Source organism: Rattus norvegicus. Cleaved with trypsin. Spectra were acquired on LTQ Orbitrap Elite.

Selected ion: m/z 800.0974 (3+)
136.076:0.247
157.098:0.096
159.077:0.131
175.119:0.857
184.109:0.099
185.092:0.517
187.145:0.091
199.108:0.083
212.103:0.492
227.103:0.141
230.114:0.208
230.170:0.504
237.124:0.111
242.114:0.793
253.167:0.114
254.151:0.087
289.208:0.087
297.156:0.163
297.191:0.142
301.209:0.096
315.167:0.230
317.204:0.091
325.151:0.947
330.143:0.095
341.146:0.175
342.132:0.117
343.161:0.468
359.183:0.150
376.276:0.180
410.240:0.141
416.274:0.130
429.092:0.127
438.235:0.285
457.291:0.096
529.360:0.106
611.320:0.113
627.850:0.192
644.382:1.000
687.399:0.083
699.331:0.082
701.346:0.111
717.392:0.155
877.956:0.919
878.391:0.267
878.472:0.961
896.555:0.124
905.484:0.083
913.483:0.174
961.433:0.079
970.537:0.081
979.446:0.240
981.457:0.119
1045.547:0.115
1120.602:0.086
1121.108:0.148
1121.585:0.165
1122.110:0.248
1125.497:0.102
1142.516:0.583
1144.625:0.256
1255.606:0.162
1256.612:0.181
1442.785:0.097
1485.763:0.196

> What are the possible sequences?
(+229.16)-SVIDLRPEDVAQESGILGDR (0.99)

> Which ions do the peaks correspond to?
175.119 [y1], 230.170 [tag ion], 289.208 [a1], 317.204 [b1], 330.143 [y3-NH3], 342.132 [PED internal], 416.274 [b2], 457.291 [b6^2], 529.360 [b3], 627.850 [b9^2], 644.382 [b4], 717.392 [y7], 877.956 [y16^2], 896.555 [b6-NH3], 913.483 [b15^2], 1045.547 [y10]